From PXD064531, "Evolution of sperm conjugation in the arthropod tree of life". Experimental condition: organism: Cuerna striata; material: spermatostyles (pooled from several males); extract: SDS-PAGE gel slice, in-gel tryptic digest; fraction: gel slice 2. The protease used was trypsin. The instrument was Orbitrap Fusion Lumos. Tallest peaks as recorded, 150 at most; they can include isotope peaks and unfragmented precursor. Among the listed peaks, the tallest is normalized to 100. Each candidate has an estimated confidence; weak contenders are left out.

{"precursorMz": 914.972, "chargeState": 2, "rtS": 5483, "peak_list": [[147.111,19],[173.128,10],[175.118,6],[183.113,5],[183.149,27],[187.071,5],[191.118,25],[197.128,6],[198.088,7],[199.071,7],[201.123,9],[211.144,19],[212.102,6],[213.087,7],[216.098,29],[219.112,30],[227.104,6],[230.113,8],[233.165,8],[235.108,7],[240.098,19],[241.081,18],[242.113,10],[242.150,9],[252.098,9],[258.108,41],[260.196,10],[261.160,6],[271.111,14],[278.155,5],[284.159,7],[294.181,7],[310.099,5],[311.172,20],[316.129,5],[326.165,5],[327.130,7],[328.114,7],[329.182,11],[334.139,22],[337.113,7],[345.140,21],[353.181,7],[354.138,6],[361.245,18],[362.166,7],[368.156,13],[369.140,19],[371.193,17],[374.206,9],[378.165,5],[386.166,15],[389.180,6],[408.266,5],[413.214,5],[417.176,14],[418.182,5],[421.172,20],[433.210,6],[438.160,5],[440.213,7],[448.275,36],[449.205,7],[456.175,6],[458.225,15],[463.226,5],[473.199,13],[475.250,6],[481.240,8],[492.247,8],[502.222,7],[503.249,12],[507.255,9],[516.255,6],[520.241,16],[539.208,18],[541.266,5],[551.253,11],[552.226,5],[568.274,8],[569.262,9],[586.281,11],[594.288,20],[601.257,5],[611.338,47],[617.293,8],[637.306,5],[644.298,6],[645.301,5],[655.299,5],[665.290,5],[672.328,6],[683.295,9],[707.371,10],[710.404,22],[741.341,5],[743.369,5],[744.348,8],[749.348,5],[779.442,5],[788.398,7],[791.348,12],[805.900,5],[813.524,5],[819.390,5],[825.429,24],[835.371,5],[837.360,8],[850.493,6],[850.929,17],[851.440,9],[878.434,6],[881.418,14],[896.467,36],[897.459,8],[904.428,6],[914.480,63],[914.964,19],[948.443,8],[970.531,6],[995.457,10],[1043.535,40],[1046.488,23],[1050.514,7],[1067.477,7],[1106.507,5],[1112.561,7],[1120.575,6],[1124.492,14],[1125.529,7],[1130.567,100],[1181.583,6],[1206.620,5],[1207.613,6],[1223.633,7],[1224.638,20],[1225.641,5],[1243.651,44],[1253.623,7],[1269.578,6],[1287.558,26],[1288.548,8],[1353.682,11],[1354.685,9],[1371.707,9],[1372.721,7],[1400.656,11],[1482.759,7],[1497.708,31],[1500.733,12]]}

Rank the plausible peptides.
ISQEQLSFADVYSTIK (99%)

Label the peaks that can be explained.
1130.567 y10, 611.338 y5, 1243.651 y11, 1043.535 y9, 896.467 y8, 448.275 y4, 825.429 y7, 710.404 y6, 334.139 internal FAD, 345.140 internal SQE, 421.172 internal SFAD, 311.172 b3-H2O, 914.964 p^2, 147.111 y1, 361.245 y3, 371.193 internal EQL, 458.225 b4, 386.166 internal QEQ, 473.199 internal SQEQ, 368.156 internal QEQ-H2O, 586.281 b5, 329.182 b3, 173.128 a2, 260.196 y2, 1371.707 y12, 201.123 b2, 568.274 b5-H2O, 440.213 b4-H2O, 327.130 internal SQE-H2O, 1372.721 y12 M+1, 353.181 internal EQL-H2O, 1112.561 y10-H2O, 433.210 internal FADV, 183.113 b2-H2O, 805.900 y14-H2O^2, 378.165 internal DVY

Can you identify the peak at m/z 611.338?
The peak at m/z 611.338 is assigned to y5, which represents the last 5 residues (YSTIK), charge 1+.

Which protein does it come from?
Uncharacterized protein (g.18969, A0A1B6GAQ8, Cuerna arida), residues 336 to 351.

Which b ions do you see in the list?
b2, b3, b4 and b5.